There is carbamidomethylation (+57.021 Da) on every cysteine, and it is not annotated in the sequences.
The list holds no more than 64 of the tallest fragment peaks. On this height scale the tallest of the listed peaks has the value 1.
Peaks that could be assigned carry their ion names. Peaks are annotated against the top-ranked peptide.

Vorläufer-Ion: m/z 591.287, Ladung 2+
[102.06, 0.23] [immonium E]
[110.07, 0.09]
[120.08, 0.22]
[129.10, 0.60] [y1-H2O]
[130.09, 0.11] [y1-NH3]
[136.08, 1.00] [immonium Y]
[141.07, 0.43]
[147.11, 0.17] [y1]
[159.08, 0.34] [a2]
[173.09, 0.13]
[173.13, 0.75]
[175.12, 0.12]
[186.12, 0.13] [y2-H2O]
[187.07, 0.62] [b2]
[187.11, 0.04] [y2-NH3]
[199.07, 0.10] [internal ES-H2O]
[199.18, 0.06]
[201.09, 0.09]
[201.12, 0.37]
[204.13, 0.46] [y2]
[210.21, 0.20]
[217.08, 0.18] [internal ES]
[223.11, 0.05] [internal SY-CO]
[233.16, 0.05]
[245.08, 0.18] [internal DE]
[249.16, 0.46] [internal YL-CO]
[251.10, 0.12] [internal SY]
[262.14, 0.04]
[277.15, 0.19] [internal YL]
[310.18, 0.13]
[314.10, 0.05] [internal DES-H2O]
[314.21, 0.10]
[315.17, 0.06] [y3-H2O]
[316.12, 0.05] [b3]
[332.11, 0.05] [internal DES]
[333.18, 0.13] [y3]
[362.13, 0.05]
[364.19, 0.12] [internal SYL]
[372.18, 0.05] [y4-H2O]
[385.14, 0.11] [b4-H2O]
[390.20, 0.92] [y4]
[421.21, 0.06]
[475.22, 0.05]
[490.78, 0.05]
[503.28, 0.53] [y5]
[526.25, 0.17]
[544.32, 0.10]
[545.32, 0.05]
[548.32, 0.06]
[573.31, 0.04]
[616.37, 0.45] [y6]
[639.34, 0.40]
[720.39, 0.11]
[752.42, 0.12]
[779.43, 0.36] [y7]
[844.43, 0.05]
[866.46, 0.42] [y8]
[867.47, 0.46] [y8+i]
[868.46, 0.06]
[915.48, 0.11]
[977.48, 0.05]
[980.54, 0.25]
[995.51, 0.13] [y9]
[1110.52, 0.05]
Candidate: ADESYLIGEGK - 99%
Mods: none
Calculated monoisotopic mass: 1180.5612 Da
Share of listed intensity explained: 66%
Backbone bonds with an ion: 9 of 10
Protein: Pyruvate carboxylase (pycA, Q18CA4)
Order not shown by the fragments: A1-D2

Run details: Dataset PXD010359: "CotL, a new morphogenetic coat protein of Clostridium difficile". The biological material was derived from Clostridioides difficile 630. Sample conditions: strain: 630; material: spores; extract: total spore proteins, urea 8 M. Enzyme: trypsin. These are HCD spectra acquired on Q Exactive HF.